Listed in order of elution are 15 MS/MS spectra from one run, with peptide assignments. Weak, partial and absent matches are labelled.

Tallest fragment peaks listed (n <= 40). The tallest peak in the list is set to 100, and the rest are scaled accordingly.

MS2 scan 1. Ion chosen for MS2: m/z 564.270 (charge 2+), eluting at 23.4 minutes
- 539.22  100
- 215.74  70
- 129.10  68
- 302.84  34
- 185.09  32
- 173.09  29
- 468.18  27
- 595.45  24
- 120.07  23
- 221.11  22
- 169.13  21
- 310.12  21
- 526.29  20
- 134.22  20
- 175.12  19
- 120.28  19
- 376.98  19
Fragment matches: {"y1 +T": 120.07, "y2 +T": 221.11, "b3 +DGH": 310.12, "b5 +SA": 468.18, "b6 +A": 539.22}
Best hit: DGHSAAPVTATT
Confidence: high, 90%
Chemical formula: C46H74N14O19

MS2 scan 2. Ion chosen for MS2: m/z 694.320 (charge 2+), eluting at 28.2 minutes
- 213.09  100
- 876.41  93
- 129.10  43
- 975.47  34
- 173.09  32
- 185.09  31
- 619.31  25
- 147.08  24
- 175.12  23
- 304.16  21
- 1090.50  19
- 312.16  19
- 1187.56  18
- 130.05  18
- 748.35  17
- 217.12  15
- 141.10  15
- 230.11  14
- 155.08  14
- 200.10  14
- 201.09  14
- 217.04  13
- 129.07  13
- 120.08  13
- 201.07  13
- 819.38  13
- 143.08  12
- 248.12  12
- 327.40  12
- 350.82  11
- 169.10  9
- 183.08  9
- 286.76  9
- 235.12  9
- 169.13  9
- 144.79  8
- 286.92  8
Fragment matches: {"y1 +R": 175.12, "y2 +E": 304.16, "y5 +SVE": 619.31, "y6 +E": 748.35, "y7 +A": 819.38, "y8 +G": 876.41, "y9 +V": 975.47, "y10 +D": 1090.50, "y11 +P": 1187.56, "b2 +AE": 201.09, "b2-H2O": 183.08, "a2": 173.09, "int GA": 129.07, "int PD-CO": 185.09, "int PD": 213.09, "int PDV": 312.16}
Best hit: AEPDVGAESVEER
Confidence: very high, 99%
Chemical formula: C56H90N16O25

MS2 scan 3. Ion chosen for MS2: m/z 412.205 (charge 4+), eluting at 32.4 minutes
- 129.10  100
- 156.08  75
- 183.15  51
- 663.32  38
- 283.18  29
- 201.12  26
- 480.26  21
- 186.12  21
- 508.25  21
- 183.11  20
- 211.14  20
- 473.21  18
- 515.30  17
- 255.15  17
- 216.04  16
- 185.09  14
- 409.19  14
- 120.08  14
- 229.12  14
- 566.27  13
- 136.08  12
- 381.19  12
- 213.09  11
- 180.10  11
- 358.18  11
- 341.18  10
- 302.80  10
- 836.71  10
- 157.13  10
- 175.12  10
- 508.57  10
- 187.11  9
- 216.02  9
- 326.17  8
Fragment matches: {"y1 +H": 156.08, "y2 +V": 255.15, "y5 +SSH": 566.27, "y6 +P": 663.32, "b2 +ID": 229.12, "b3 +P": 326.17, "a2": 201.12, "int PGK": 283.18, "int PLM[Oxidation]": 358.18, "int PSSH": 409.19, "int DPLM[Oxidation]": 473.21, "int PSSHV": 508.25}
Best hit: IDPLM[Oxidation]DPGKPSSHVH
Confidence: high, 90%
Chemical formula: C71H112N20O23S

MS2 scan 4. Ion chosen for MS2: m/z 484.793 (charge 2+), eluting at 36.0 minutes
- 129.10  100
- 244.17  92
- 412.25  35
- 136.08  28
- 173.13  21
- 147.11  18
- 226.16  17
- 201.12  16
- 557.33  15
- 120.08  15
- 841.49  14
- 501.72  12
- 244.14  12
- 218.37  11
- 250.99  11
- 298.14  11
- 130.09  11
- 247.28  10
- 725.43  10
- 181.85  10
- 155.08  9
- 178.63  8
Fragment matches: {"y1 +K": 147.11, "y2 +P": 244.17, "y4 +PA": 412.25, "b5": 557.33, "b7 +PA": 725.43, "y1-H2O": 129.10, "y1-NH3": 130.09, "y2-H2O": 226.16}
Best hit: KDSLLPAPK
Confidence: moderate, 80%

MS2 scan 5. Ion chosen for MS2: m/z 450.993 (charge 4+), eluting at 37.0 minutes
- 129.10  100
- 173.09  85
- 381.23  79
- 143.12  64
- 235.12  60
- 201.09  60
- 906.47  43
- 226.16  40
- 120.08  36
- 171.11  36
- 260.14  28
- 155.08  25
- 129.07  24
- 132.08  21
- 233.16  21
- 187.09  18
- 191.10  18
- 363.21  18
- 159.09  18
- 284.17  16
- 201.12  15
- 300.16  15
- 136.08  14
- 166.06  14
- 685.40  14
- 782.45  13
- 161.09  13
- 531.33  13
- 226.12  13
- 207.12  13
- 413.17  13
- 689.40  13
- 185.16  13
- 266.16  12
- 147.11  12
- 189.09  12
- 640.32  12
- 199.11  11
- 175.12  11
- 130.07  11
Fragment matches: {"y1 +K": 147.11, "y2 +H": 284.17, "y3 +P": 381.23, "y8": 906.47, "b2 +AE": 201.09, "b3 +V": 300.16, "y1-H2O": 129.10, "y2-H2O": 266.16, "y3-H2O": 363.21, "a2": 173.09, "int PEEG": 413.17}
Best hit: AEVAGIEPKPEEGIPHK
Confidence: high, 90%
Chemical formula: C80H129N21O26

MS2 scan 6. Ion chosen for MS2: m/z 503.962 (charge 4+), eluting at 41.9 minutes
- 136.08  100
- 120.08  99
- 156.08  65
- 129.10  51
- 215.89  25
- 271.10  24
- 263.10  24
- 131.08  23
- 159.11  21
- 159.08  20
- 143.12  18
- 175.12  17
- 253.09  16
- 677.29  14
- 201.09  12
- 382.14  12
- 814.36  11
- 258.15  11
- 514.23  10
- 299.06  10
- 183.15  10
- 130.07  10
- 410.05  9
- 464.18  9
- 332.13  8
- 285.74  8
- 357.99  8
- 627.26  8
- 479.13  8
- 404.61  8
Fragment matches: {"y1 +H": 156.08, "y2 +D": 271.10, "y4 +KD": 514.23, "y5 +Y": 677.29, "b2 +FD": 263.10, "b4 +SN": 464.18, "y2-H2O": 253.09, "b3-H2O": 332.13, "int AS-CO": 131.08, "int AS": 159.08, "int SAV": 258.15, "int EDH": 382.14, "imm. F": 120.08, "imm. Y": 136.08}
Best hit: FDSNYASAVEDHYKDDH
Confidence: high, 90%
Chemical formula: C87H117N23O33

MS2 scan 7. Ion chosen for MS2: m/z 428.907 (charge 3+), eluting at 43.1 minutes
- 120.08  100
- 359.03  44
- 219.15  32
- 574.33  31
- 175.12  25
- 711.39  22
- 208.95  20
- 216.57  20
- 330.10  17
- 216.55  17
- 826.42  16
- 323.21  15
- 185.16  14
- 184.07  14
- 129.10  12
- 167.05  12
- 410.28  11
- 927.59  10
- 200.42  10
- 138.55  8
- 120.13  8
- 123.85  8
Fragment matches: {"y1 +R": 175.12, "y7": 826.42, "b5": 574.33, "b6 +H": 711.39, "a2": 219.15, "imm. F": 120.08}
Best hit: FVVIDHGQTLR
Confidence: high, 85%
Chemical formula: C58H93N17O16

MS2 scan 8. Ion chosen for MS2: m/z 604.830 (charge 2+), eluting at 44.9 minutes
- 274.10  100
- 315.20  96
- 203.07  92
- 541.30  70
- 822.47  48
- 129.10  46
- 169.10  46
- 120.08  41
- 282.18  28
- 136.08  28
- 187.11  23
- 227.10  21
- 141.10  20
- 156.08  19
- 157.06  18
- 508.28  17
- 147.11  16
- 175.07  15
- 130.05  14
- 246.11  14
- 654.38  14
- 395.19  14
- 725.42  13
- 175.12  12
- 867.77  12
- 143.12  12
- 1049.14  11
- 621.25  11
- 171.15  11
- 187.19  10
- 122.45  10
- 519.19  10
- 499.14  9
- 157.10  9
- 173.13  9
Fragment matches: {"y1 +K": 147.11, "y3 +PA": 315.20, "y5 +PE": 541.30, "y6 +I": 654.38, "y7 +A": 725.42, "y8 +P": 822.47, "b2 +SD": 203.07, "b3 +A": 274.10, "y1-H2O": 129.10, "a2": 175.07, "a3": 246.11, "int PA-CO": 141.10, "int PA": 169.10, "int PE": 227.10, "int ALP": 282.18, "int PEPA": 395.19, "int PAIPE": 508.28}
Best hit: SDALPAIPEPAK
Confidence: very high, 99%
Chemical formula: C54H89N13O18

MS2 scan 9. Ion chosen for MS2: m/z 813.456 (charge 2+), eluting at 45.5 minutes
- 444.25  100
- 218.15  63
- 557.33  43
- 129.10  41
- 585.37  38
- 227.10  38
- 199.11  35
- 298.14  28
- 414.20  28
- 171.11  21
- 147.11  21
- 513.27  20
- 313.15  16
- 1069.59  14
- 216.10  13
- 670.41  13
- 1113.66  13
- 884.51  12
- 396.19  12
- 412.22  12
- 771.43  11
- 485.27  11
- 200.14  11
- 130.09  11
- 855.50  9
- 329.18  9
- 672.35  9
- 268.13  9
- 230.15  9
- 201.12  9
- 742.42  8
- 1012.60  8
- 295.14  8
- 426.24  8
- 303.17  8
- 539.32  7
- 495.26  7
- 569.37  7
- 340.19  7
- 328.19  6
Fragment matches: {"y1 +K": 147.11, "y2 +A": 218.15, "y4 +PE": 444.25, "y5 +I": 557.33, "y6 +D": 672.35, "y7 +V": 771.43, "y8 +I": 884.51, "y9 +K": 1012.60, "y10 +T": 1113.66, "b2 +TP": 199.11, "b4 +SQ": 414.20, "b5 +V": 513.27, "b7 +TK": 742.42, "b8 +I": 855.50, "b10 +VD": 1069.59, "y1-H2O": 129.10, "y1-NH3": 130.09, "y2-H2O": 200.14, "y2-NH3": 201.12, "y3-H2O": 329.18, "y4-H2O": 426.24, "y5-H2O": 539.32, "b3-H2O": 268.13, "b4-H2O": 396.19, "b5-H2O": 495.26, "a2": 171.11, "a5": 485.27, "int SQ": 216.10, "int PE": 227.10, "int TK": 230.15, "int PSQ-H2O": 295.14, "int PEA": 298.14, "int PSQ": 313.15, "int IVD": 328.19, "int IPE": 340.19, "int PSQV": 412.22}
Best hit: TPSQVTKIVDIPEAK
Confidence: very high, 99%
Chemical formula: C72H124N18O24

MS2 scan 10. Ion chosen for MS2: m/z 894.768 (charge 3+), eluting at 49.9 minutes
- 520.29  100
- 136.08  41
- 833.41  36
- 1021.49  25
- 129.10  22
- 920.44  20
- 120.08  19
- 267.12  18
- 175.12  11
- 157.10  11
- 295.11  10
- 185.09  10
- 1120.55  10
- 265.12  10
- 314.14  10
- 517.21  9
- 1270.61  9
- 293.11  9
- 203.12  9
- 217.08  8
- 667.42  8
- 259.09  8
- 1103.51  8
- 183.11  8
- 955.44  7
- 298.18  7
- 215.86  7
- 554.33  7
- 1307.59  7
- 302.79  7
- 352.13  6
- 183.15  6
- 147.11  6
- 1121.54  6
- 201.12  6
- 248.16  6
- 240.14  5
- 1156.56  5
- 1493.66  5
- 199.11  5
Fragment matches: {"y1 +R": 175.12, "y4 +PTF": 520.29, "y7 +PTD": 833.41, "y8 +S": 920.44, "y9 +T": 1021.49, "y10 +V": 1120.55, "b2 +SP": 185.09, "b3 +I": 298.18, "b5 +QK": 554.33, "b6 +I": 667.42, "b11": 1270.61, "y3-H2O²⁺": 203.12, "b20-H2O²⁺": 1121.54, "a2": 157.10, "int IS-H2O": 183.11, "int PT": 199.11, "int IS": 201.12, "int SE": 217.08, "int EE": 259.09, "int EY-CO": 265.12, "int EY": 293.11, "imm. F": 120.08, "imm. Y": 136.08}
Best hit: SPIQKISEEEEYEVTSPTDPTFR
Confidence: very high, 99%
Chemical formula: C117H180N28O44

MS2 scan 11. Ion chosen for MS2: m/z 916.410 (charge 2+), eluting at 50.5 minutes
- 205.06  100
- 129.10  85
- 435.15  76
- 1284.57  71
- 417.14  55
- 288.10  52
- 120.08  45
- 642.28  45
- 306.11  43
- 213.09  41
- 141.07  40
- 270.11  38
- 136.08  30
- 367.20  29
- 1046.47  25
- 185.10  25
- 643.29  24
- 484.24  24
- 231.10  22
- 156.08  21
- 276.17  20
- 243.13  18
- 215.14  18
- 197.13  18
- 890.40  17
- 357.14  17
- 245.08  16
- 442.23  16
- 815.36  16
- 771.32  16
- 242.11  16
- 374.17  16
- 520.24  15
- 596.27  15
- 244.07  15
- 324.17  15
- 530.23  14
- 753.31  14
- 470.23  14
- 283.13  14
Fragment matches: {"y3 +KGY": 367.20, "y7": 815.36, "y12": 1284.57, "b2 +M[Oxidation]G": 205.06, "b3 +T": 306.11, "b4 +E": 435.15, "b2-CH4SO": 141.07, "b3-CH4SO": 242.11, "b3-H2O": 288.10, "b4-H2O": 417.14, "b5-CH4SO": 484.24, "b5-H2O": 530.23, "int TE-H2O": 213.09, "int EI-CO": 215.14, "int TE": 231.10, "int EI": 243.13, "int DE": 245.08, "int PGD": 270.11, "int FK": 276.17, "int PGDS": 357.14, "int PGDSL": 470.23, "int DEFK": 520.24, "imm. F": 120.08, "imm. Y": 136.08}
Best hit: M[Oxidation]GTEIPGDSLGDEFKGY
Confidence: high, 85%
Chemical formula: C79H118N18O30S

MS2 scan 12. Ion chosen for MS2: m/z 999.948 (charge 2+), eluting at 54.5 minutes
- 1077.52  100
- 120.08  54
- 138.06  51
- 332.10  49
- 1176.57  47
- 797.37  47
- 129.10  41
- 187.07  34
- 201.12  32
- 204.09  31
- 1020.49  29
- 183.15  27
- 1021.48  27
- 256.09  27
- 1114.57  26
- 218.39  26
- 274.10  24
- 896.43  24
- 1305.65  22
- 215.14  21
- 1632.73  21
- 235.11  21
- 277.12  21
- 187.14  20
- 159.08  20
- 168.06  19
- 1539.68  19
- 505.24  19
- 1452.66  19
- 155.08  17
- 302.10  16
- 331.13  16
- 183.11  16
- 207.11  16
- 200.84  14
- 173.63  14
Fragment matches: {"y9": 1020.49, "y10 +G": 1077.52, "y11 +V": 1176.57, "y12 +E": 1305.65, "b2 +SA": 159.08, "b3 +D": 274.10, "b4 +G": 331.13, "b3-H2O": 256.09, "int DGE": 302.10, "imm. F": 120.08}
Best hit: SADGESFEVGPGARWGDVY
Confidence: high, 90%
Chemical formula: C88H123N23O31

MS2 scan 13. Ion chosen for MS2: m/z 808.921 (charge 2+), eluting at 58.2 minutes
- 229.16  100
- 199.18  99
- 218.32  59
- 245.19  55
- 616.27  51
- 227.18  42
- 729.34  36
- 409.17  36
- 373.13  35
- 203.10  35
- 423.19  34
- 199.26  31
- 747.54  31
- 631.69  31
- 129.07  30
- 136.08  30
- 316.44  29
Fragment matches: {"y2 +IL": 245.19, "b2 +AG": 129.07, "b4 +ED": 373.13, "b6 +DK": 616.27, "b7 +L": 729.34, "y2-H2O": 227.18}
Best hit: AGEDDKLSQDVTLIL
Confidence: moderate, 75%

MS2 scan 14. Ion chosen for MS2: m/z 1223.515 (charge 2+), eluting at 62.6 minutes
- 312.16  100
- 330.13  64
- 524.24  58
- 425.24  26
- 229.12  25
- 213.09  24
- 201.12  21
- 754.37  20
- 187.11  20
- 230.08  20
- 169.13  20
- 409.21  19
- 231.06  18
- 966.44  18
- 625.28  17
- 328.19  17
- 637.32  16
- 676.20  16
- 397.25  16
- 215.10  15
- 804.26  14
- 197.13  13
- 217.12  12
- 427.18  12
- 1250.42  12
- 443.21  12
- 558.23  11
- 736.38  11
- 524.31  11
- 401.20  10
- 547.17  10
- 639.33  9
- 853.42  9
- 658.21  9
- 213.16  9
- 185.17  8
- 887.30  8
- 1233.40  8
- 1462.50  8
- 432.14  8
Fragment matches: {"b2 +ND": 230.08, "b4 +SD": 432.14, "b5 +D": 547.17, "b6 +E": 676.20, "b7 +Q": 804.26, "b11": 1250.42, "b13 +PD": 1462.50, "y2-H2O": 213.16, "y3-H2O": 328.19, "y4-H2O": 443.21, "b6-H2O": 658.21, "b8-H2O": 887.30, "b11-NH3": 1233.40}
Best hit: NDSDDEQTEDTPDPVDIVDDVL
Confidence: high, 90%
Chemical formula: C99H152N24O48

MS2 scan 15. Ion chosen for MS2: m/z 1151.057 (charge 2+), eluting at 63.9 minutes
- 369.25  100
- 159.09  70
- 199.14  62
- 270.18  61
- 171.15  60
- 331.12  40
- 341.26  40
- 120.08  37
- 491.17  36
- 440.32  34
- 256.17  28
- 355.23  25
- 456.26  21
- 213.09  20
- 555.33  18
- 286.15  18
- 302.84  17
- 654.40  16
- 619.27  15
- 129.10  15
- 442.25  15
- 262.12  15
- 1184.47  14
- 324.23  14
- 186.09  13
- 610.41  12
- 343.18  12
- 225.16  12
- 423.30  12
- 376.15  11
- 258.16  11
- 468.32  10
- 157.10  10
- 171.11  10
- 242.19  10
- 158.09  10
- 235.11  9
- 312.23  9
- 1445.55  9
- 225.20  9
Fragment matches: {"b2 +VV": 199.14, "b3 +L": 312.23, "b4 +G": 369.25, "b5 +V": 468.32, "b6 +W": 654.40, "a2": 171.15, "a4": 341.26, "a5": 440.32, "int VLG": 270.18, "int LGVW": 456.26, "imm. F": 120.08, "imm. W": 159.09}
Best hit: VVLGVWPDYDKSFTDDFNAL
Confidence: moderate, 75%

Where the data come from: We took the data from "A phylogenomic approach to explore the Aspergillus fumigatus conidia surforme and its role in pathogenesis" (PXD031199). Experimental condition: material: conidial surface peptides (trypsin shaving); medium: potato dextrose agar. The proteins were cleaved with trypsin. The peptides were measured on Q Exactive HF.